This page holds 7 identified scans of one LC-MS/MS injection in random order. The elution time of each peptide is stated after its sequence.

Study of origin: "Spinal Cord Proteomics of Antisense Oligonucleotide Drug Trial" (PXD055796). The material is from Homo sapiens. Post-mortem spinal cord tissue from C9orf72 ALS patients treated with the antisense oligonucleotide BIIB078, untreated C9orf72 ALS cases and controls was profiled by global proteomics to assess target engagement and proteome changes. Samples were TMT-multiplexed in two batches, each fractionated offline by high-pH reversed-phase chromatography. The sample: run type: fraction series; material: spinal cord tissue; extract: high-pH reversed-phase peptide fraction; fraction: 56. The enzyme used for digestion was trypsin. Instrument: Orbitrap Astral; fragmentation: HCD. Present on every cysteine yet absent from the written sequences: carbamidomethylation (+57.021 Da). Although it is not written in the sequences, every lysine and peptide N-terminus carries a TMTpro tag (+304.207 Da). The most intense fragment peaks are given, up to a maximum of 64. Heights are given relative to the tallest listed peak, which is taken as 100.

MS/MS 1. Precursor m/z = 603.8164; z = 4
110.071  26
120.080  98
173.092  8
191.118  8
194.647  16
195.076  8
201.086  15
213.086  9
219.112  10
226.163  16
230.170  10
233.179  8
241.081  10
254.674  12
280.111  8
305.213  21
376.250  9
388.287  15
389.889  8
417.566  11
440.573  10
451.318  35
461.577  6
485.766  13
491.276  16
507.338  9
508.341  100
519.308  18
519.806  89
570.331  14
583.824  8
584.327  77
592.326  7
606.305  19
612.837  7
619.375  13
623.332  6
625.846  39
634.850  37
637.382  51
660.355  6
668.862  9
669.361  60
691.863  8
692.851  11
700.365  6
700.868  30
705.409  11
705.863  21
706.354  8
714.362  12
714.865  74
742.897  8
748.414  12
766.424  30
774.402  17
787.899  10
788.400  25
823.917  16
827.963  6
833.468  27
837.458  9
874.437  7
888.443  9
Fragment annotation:
451.318: y1 +K
226.163: y1^2
508.341: y2 +G
254.674: y2^2
637.382: y3 +E
766.424: y4 +E
837.458: y5 +A
376.250: b1 +A
491.276: b2 +D
606.305: b3 +D
519.806: b4^2 +K
584.327: b5^2 +E
634.850: b6^2 +T
714.865: b7^2 +C
788.400: b8^2 +F
823.917: b9^2 +A
888.443: b10^2 +E
619.375: y3-H2O
748.414: y4-H2O
625.846: b6-H2O^2
705.863: b7-H2O^2
706.354: b7-NH3^2
173.092: internal AE-CO
191.118: internal FA-CO
201.086: internal AE
219.112: internal FA
120.080: immonium F
305.213: whole tag
Putative peptide: ADDKETCFAEEGK, 99%
RT: 3.7 min

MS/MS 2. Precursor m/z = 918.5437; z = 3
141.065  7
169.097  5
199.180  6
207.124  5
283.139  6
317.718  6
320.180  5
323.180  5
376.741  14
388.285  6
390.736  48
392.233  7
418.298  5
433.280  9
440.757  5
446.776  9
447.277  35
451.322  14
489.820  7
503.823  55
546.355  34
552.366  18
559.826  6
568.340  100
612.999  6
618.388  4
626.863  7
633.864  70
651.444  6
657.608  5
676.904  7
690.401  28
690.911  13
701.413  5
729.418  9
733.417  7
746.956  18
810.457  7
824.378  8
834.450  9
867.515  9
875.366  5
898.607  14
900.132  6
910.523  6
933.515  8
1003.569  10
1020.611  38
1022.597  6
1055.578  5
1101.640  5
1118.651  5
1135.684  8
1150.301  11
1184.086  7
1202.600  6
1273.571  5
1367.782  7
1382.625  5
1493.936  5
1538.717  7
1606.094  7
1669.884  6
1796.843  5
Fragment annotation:
451.322: y1 +K
552.366: y2 +T
651.444: y3 +V
1020.611: y7
418.298: b1 +L
546.355: b2 +Q
390.736: b4^2 +PH
447.277: b5^2 +L
503.823: b6^2 +L
1135.684: b7 +E
568.340: b7^2
633.864: b8^2 +M
690.401: b9^2 +L
746.956: b10^2 +I
867.515: b12^2 +QL
1101.640: b17^2
1003.569: y7-NH3
1118.651: b7-NH3
559.826: b7-NH3^2
169.097: internal PA
283.139: internal PAN
Putative peptide: LQPHLLEMLIQLPANSVTK, 99%
RT: 15.0 min

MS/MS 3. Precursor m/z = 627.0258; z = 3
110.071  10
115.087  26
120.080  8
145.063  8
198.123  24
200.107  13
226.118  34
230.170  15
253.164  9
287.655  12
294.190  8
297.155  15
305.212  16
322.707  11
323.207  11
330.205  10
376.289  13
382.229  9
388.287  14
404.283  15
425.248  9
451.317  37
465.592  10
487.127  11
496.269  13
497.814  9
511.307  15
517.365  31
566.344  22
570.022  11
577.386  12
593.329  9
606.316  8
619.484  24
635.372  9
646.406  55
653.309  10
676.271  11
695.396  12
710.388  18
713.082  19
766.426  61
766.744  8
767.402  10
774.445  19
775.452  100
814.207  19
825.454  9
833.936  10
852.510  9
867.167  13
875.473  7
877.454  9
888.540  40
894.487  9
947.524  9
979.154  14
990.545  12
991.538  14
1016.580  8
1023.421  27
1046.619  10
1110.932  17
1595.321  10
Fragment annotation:
451.317: y1 +K
566.344: y2 +D
695.396: y3 +E
766.426: y4 +A
894.487: y5 +Q
991.538: y6 +P
496.269: y6^2
404.283: b1 +V
517.365: b2 +I
646.406: b3 +E
775.452: b4 +E
888.540: b5 +I
877.454: y5-NH3
376.289: a1
198.123: internal PQ-CO
226.118: internal PQ
297.155: internal PQA
305.212: whole tag
Putative peptide: VIEEIPQAEDK, 99%
RT: 7.3 min

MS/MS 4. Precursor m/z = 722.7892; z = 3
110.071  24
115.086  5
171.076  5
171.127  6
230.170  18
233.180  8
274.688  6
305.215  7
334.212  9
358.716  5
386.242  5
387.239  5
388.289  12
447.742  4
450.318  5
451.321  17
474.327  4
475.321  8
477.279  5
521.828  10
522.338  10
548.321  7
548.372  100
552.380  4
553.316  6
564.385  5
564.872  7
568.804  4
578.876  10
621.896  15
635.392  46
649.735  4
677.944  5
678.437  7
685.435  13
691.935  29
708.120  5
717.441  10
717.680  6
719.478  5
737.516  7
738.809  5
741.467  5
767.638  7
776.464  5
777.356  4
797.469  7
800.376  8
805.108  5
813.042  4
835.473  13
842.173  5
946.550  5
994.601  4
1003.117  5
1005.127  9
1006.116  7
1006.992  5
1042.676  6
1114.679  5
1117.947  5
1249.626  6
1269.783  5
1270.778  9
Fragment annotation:
451.321: y1 +K
548.372: y2 +P
274.688: y2^2
685.435: y3 +H
737.516: b1 +K
521.828: b4^2 +FGT
1269.783: b6 +IN
635.392: b6^2
691.935: b7^2 +I
741.467: b8^2 +V
994.601: y6-NH3
110.071: immonium H
305.215: whole tag
Putative peptide: KFGTINIVHPK, 99%
RT: 6.1 min

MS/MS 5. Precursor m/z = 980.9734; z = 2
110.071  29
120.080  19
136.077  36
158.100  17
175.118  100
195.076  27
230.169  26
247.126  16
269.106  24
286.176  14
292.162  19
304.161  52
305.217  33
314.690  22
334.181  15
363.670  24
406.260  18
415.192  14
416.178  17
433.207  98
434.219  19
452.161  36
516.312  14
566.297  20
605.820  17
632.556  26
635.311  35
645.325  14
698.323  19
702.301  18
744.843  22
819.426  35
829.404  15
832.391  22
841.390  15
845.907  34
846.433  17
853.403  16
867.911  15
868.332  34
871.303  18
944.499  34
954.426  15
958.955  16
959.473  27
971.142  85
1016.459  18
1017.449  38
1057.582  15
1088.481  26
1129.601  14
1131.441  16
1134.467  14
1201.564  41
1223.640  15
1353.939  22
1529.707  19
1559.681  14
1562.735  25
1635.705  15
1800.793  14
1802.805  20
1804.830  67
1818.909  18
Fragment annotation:
175.118: y1 +R
304.161: y2 +E
433.207: y3 +E
944.499: y8
698.323: y11^2 +CYQ
406.260: b1 +T
566.297: b2 +C
1017.449: b5 +CYQ
1088.481: b6 +A
1201.564: b7 +L
415.192: y3-H2O
416.178: y3-NH3
452.161: internal CYQ
136.077: immonium Y
305.217: whole tag
Putative peptide: TCCYQALLVDEER, 99%
RT: 6.8 min

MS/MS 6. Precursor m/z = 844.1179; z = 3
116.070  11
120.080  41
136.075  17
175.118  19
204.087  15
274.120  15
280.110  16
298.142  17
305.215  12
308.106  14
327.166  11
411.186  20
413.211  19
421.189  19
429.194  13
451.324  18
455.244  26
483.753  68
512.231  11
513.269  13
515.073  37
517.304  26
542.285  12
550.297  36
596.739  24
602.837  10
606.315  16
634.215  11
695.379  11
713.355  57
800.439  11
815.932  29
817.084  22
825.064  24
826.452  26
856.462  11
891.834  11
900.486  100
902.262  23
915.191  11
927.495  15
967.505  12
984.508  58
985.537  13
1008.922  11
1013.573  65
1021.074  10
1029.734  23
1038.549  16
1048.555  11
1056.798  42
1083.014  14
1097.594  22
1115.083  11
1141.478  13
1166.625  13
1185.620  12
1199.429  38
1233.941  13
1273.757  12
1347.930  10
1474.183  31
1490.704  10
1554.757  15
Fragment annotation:
175.118: y1 +R
517.304: y4 +LTQ
900.486: y8
1013.573: y9 +L
550.297: b2 +NM
713.355: b3 +Y
826.452: b4 +L
927.495: b5 +T
984.508: b6 +G
1097.594: b7 +L
327.166: internal PTQ
421.189: internal LCF
120.080: immonium F
136.075: immonium Y
305.215: whole tag
Putative peptide: NMYLTGLCFLLGPTQLTQR, 99%
RT: 15.8 min

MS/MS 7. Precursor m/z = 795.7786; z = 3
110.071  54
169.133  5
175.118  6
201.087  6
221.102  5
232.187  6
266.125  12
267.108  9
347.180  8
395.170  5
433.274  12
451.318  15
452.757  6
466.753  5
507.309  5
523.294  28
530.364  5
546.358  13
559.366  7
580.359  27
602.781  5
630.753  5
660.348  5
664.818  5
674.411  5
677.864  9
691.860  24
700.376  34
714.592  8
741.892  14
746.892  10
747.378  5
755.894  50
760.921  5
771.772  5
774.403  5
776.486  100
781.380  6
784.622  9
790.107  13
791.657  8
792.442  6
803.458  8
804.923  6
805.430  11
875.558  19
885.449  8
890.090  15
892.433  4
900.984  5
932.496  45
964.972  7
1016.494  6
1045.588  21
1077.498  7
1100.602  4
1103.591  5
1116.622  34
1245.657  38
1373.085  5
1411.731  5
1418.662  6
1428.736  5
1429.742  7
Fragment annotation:
451.318: y1 +K
580.359: y2 +E
776.486: y4 +PV
875.558: y5 +V
433.274: b1 +Q
546.358: b2 +L
674.411: b3 +Q
803.458: b4 +E
932.496: b5 +E
1045.588: b6 +L
1116.622: b7 +A
1245.657: b8 +E
691.860: b9^2 +H
755.894: b10^2 +Q
805.430: b11^2 +V
746.892: b10-H2O^2
747.378: b10-NH3^2
790.107: precursor-NH3^3
201.087: internal AE
266.125: internal HQ
267.108: internal EH
395.170: internal EHQ
110.071: immonium H
Putative peptide: QLQEELAEHQVPVEK, 99%
RT: 6.7 min